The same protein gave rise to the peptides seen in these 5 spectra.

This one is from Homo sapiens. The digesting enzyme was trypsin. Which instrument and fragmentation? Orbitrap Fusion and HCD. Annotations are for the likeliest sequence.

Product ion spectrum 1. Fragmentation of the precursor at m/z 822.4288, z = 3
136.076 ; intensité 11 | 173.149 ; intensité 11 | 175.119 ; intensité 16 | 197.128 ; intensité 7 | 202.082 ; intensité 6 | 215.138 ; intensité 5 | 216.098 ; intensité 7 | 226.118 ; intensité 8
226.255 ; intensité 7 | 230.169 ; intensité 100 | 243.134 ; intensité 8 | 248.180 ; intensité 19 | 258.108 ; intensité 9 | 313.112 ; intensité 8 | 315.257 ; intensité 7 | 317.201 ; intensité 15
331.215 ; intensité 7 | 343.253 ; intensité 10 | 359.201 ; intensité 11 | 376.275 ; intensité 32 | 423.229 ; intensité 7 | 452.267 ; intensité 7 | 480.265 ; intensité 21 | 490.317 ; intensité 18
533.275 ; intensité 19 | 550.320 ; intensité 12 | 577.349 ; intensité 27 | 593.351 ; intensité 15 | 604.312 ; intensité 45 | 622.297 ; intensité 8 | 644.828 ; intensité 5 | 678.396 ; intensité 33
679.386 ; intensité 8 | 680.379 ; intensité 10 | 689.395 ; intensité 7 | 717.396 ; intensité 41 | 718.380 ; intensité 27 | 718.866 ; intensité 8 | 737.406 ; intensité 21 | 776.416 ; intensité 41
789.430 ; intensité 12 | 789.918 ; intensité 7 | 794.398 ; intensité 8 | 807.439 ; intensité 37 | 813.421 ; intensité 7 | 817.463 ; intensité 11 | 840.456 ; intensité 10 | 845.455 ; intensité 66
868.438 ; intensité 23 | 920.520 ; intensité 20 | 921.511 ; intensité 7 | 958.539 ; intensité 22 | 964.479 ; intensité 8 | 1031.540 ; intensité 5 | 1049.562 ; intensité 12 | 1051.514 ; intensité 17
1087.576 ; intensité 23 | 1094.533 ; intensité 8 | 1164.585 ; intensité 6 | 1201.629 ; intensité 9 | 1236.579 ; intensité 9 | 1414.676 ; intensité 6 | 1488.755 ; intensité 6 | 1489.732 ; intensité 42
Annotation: 376.275 -> y1, 490.317 -> y2, 577.349 -> y3, 678.396 -> y4, 807.439 -> y5, 920.520 -> y6, 1049.562 -> y7, 331.215 -> b1, 533.275 -> b3, 604.312 -> b4, 717.396 -> b5, 845.455 -> b6, 958.539 -> b7, 1087.576 -> b8, 1201.629 -> b9, 789.430 -> y5-H2O, 1489.732 -> y11-H2O, 817.463 -> a6, 202.082 -> NS internal, 215.138 -> LE-CO internal, 216.098 -> SQ internal, 243.134 -> LE internal, 258.108 -> QE internal, 230.169 -> tag ion
Match: [TMT6plex]-TSDALQLENSQEIETSNK[TMT6plex]
Match probability: 0.99

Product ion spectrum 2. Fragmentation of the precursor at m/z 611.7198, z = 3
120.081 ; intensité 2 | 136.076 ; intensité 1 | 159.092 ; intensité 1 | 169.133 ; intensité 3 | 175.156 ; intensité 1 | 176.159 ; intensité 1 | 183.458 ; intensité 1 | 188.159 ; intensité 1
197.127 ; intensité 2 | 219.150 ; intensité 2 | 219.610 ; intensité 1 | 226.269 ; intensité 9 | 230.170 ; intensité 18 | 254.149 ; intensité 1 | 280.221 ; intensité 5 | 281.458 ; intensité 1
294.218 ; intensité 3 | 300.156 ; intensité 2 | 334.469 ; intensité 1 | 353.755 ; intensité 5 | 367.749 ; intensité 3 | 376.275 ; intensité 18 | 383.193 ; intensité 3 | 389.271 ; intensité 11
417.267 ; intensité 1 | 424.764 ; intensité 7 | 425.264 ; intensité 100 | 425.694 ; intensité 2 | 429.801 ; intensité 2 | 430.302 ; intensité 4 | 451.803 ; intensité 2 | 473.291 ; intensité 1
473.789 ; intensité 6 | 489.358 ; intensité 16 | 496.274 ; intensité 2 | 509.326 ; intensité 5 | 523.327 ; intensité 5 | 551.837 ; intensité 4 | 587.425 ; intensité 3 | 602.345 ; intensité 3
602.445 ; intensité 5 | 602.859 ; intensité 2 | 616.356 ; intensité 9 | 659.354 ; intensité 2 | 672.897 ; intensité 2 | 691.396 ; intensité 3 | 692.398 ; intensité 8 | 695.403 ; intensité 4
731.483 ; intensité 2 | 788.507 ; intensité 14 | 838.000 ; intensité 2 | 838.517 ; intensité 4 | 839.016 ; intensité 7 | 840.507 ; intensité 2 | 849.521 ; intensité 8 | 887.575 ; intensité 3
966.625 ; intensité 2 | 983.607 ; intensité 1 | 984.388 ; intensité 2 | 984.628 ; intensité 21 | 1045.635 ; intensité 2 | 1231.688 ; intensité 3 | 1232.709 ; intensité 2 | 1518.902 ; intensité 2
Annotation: 376.275 -> y1, 489.358 -> y2, 602.445 -> y3, 731.483 -> y4, 788.507 -> y5, 887.575 -> y6, 984.628 -> y7, 587.425 -> b1, 294.218 -> b1++, 367.749 -> b2++, 849.521 -> b3, 425.264 -> b3++, 473.789 -> b4++, 1045.635 -> b5, 523.327 -> b5++, 551.837 -> b6++, 1231.688 -> b7, 616.356 -> b7++, 672.897 -> b8++, 966.625 -> y7-H2O, 169.133 -> PV-CO internal, 197.127 -> PV internal, 254.149 -> PVG internal, 300.156 -> GEI internal, 383.193 -> PVGE internal, 496.274 -> PVGEI internal, 120.081 -> imm. F, 230.170 -> tag ion
Match: [TMT6plex]-K[TMT6plex]FDPVGEILK[TMT6plex]
Match probability: 0.99

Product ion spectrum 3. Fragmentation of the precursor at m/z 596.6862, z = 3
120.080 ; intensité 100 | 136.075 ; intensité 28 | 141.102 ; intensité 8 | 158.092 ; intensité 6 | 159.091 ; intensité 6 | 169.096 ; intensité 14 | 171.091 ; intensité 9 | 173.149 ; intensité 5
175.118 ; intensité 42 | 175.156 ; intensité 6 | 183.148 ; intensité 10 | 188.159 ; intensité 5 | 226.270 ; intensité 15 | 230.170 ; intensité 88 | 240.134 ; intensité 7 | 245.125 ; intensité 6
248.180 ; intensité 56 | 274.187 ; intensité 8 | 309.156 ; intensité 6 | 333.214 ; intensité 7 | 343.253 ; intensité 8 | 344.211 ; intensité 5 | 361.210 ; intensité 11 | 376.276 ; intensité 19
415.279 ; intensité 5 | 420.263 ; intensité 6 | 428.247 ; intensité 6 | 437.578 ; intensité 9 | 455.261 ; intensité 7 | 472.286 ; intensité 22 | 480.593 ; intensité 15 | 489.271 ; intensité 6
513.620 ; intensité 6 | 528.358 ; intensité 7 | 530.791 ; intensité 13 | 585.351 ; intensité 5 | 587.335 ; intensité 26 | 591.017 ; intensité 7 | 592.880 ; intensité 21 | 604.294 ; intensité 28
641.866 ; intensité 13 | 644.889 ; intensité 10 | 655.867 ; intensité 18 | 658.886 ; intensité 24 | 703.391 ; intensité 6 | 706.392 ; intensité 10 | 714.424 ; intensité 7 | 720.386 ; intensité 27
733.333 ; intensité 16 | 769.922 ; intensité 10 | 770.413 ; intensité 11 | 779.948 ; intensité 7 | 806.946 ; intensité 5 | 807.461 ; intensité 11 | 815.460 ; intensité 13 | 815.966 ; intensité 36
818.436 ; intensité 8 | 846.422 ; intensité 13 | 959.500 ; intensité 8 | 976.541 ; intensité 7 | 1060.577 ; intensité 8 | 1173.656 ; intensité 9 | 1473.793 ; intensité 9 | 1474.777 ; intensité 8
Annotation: 175.118 -> y1, 472.286 -> y4, 415.279 -> y5++, 528.358 -> y7++, 592.880 -> y8++, 714.424 -> y10++, 361.210 -> b1, 489.271 -> b2, 604.294 -> b3, 733.333 -> b4, 846.422 -> b5, 959.500 -> b6, 658.886 -> b7++, 807.461 -> b10++, 158.092 -> y1-NH3, 245.125 -> y2-NH3, 455.261 -> y4-NH3, 333.214 -> a1, 591.017 -> prec-NH3+++, 230.170 -> tag ion
Match: [TMT6plex]-MQDELLK[TMT6plex]PISR
Match probability: 0.99

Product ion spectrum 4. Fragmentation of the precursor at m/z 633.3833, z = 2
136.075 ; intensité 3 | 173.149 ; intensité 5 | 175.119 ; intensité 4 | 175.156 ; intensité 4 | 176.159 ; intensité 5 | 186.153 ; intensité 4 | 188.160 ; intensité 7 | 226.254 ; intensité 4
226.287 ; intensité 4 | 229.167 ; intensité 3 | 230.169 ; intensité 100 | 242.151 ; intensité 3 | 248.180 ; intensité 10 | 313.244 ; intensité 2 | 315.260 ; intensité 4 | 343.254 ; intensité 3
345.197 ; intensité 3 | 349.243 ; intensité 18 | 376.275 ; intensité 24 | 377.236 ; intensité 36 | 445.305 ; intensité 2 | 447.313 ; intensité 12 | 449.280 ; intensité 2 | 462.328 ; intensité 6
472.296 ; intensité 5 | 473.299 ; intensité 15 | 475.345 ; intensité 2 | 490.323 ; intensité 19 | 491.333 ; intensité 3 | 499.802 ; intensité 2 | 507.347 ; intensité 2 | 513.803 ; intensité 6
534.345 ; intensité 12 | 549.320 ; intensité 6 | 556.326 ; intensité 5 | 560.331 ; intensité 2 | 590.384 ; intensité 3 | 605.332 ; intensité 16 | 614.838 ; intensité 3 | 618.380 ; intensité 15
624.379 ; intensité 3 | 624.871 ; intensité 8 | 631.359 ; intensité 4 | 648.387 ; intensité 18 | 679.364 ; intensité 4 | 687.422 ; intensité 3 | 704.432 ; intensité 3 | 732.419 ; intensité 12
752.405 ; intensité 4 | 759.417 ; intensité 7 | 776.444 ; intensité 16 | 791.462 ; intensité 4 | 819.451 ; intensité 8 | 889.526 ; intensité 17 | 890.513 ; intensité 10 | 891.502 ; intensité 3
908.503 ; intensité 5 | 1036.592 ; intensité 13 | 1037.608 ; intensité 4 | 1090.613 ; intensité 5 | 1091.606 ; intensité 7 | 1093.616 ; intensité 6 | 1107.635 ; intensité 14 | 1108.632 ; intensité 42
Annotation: 376.275 -> y1, 447.313 -> y2, 534.345 -> y3, 648.387 -> y4, 776.444 -> y5, 889.526 -> y6, 377.236 -> b1, 490.323 -> b2, 618.380 -> b3, 732.419 -> b4, 819.451 -> b5, 631.359 -> y4-NH3, 759.417 -> y5-NH3, 349.243 -> a1, 462.328 -> a2, 590.384 -> a3, 704.432 -> a4, 791.462 -> a5, 624.379 -> prec-H2O++, 624.871 -> prec-NH3++, 230.169 -> tag ion
Match: [TMT6plex]-FLQNSAK[TMT6plex]
Match probability: 0.99

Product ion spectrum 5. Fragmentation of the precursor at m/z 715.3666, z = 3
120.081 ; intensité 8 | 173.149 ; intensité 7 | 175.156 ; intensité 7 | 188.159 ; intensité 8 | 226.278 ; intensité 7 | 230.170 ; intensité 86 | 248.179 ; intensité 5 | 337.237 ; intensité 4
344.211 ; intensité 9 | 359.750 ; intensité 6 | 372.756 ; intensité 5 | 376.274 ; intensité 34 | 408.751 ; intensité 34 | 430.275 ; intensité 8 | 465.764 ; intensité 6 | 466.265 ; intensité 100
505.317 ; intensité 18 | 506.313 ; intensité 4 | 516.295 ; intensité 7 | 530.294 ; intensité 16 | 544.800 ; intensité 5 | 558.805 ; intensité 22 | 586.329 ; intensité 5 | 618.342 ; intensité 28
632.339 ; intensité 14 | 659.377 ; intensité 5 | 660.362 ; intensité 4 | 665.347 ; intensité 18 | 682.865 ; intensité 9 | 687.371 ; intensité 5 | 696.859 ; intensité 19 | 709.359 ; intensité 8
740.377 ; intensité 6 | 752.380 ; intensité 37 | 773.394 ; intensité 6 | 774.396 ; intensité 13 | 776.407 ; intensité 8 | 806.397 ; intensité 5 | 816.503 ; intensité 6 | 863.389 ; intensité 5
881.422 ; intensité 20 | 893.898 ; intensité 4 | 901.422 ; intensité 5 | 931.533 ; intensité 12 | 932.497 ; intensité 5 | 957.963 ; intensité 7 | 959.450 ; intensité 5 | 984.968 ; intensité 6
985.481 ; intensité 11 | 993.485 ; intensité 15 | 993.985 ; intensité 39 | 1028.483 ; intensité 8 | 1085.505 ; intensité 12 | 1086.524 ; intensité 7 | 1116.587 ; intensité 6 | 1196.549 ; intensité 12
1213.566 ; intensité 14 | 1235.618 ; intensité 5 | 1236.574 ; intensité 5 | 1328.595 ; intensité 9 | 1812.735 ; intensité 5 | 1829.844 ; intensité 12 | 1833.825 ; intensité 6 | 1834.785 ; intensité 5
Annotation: 376.274 -> y1, 505.317 -> y2, 665.347 -> y3, 752.380 -> y4, 881.422 -> y5, 1028.483 -> y6, 1085.505 -> y7, 1213.566 -> y8, 1328.595 -> y9, 344.211 -> b1, 816.503 -> b3, 408.751 -> b3++, 466.265 -> b4++, 530.294 -> b5++, 558.805 -> b6++, 632.339 -> b7++, 696.859 -> b8++, 740.377 -> b9++, 1196.549 -> y8-NH3, 709.359 -> prec-H2O+++, 120.081 -> imm. F, 230.170 -> tag ion
Match: [TMT6plex]-NK[TMT6plex]DDQGFESC[Carbamidomethyl]EK[TMT6plex]
Match probability: 0.99

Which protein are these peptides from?
Little elongation complex subunit 2 (ICE2, Q659A1).

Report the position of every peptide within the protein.
FLQNSAK (152-158), NKDDQGFESCEK (483-494), TSDALQLENSQEIETSNK (510-527), KFDPVGEILK (641-650), MQDELLKPISR (651-661).

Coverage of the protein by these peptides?
A total of 58 of 982 residues (6%).